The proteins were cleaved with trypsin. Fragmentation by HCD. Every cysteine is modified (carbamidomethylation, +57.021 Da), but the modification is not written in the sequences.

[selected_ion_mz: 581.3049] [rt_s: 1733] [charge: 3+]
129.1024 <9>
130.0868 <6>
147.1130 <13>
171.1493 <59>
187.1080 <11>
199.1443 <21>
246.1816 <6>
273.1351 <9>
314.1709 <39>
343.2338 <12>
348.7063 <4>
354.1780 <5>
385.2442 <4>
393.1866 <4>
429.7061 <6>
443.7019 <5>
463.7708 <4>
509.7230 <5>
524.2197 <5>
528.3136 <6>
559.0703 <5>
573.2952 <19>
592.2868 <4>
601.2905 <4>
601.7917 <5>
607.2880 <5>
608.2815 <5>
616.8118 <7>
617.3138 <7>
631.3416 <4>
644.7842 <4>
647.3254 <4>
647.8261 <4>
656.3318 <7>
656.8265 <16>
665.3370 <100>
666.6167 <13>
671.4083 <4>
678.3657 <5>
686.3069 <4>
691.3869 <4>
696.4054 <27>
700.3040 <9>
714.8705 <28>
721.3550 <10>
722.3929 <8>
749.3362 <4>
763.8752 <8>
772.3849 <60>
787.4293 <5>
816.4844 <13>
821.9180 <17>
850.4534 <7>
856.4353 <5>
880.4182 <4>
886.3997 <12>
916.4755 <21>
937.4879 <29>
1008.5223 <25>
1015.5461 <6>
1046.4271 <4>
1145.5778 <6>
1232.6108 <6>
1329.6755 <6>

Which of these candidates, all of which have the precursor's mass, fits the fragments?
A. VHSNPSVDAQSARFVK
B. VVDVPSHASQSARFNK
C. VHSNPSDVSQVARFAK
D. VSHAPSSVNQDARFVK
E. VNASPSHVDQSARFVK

Candidate B. Matched b and y fragment ions: 4 for A, 16 for B, 2 for C, 4 for D and 3 for E.

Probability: 0.99
Peak assignments:
129.1024,y1-H2O
130.0868,y1-NH3
147.1130,y1
171.1493,a2
199.1443,b2
314.1709,b3
393.1866,PSHA internal
573.2952,y10++
608.2815,PSHASQ internal
616.8118,y11++
617.3138,y11++ isotope
656.3318,y12-H2O++
656.8265,y12-NH3++
665.3370,y12++
714.8705,y13++
722.3929,y6
763.8752,y14-NH3++
772.3849,y14++
821.9180,y15++
850.4534,y7
937.4879,y8
1008.5223,y9
1145.5778,y10
1232.6108,y11
1329.6755,y12